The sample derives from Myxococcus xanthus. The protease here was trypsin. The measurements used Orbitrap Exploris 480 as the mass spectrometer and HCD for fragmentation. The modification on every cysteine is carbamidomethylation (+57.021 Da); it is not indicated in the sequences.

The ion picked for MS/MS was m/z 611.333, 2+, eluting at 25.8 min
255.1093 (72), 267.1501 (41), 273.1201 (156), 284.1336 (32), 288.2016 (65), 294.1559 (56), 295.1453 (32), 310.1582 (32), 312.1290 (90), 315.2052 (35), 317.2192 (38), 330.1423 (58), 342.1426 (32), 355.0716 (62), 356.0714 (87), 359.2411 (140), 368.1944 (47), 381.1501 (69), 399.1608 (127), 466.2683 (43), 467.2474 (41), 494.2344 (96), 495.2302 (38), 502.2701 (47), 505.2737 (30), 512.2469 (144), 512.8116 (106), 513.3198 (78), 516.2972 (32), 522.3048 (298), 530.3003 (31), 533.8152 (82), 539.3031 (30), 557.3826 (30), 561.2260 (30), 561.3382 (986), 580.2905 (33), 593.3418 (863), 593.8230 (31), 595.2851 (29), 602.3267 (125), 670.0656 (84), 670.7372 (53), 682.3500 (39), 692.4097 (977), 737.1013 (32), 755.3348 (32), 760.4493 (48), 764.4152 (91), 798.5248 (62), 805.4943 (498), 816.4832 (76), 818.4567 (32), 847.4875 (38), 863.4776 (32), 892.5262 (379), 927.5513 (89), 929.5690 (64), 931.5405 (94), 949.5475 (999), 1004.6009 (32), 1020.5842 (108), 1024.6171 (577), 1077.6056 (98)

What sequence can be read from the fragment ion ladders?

Precursor m/z = 611.333, charge = 2+, neutral mass = 1220.651 Da.

The y ladder begins at 19.018 (water plus a proton) and is read from the C-terminus:
y2 288.2016: +269.1838 = possibly L/I + R (order not shown)
y3 359.2411: +71.0395 = A
y4 522.3048: +163.0637 = Y
y5 593.3418: +71.0370 = A
y6 692.4097: +99.0679 = V
y7 805.4943: +113.0846 = L/I
y8 892.5262: +87.0319 = S
y9 949.5475: +57.0213 = G
y10 1020.5842: +71.0367 = A
y11 1077.6056: +57.0214 = G
Step from the final y ion to the whole peptide (MH+): 144.05 = possibly G + S (order not shown)

The b series goes from the N-terminus, and its starting value is a proton (1.007):
b(n) 273.1201: +272.1128 = a gap, not read here
b(n) 330.1423: +57.0222 = G

That gives [144.05]GAGSLVAYA[269.1838]; these steps do not settle the rest. Leu and Ile weigh the same, so both are written L.

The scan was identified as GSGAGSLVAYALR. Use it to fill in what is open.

GS weighs 144.053, for the gap of 144.05.
LR weighs 269.185, for the gap of 269.1838.
Its calculated mass is 1220.651 Da, and the precursor gives 1220.651.

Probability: 99%
Matched peaks:
288.2016 y2
359.2411 y3
522.3048 y4
593.3418 y5
692.4097 y6
805.4943 y7
892.5262 y8
949.5475 y9
1020.5842 y10
1077.6056 y11
539.3031 y11^2
273.1201 b4
330.1423 b5
505.2737 y4-NH3
931.5405 y9-H2O
466.2683 y9-H2O^2
530.3003 y11-H2O^2
255.1093 b4-H2O
312.1290 b5-H2O
399.1608 b6-H2O
512.2469 b7-H2O
682.3500 b9-H2O
602.3267 precursor-H2O^2